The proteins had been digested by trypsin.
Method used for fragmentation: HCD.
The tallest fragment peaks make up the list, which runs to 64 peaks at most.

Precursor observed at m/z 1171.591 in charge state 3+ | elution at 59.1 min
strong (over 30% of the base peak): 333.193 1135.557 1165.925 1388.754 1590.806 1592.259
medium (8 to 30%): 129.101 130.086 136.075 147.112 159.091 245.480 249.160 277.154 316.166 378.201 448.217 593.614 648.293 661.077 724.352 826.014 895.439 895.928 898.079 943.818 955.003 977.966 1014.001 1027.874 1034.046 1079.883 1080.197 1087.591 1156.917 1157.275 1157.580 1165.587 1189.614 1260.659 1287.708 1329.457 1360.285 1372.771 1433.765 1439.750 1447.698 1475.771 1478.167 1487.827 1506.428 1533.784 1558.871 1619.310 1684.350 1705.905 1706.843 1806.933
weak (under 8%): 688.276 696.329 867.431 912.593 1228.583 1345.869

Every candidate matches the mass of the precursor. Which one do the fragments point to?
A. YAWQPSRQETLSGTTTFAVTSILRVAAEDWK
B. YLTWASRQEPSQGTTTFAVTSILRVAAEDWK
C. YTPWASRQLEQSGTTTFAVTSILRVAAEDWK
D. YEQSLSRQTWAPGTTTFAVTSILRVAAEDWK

Candidate B, YLTWASRQEPSQGTTTFAVTSILRVAAEDWK. Matched fragment ions of the b and y series: 15 for A, 20 for B, 15 for C and 15 for D.

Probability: 0.99
Peaks accounted for:
129.101 → y(1)-H2O+
130.086 → y(1)-NH3+
136.075 → imm(Y)
147.112 → y(1)+
159.091 → imm(W)
249.160 → a(2)+
277.154 → b(2)+
316.166 → y(2)-NH3+
333.193 → y(2)+
378.201 → b(3)+
448.217 → y(3)+
648.293 → y(5)+
724.352 → b(12)++
895.439 → b(16)-H2O++
895.928 → b(16)-NH3++
977.966 → b(17)++
1087.591 → y(9)+
1135.557 → b(9)+
1165.587 → prec-H2O+++
1165.925 → prec-NH3+++
1189.614 → y(22)++
1287.708 → y(11)+
1388.754 → y(12)+
1439.750 → y(26)++
1447.698 → b(12)+
1487.827 → y(13)+
1558.871 → y(14)+
1590.806 → b(29)++
1705.905 → y(15)+
1706.843 → b(15)+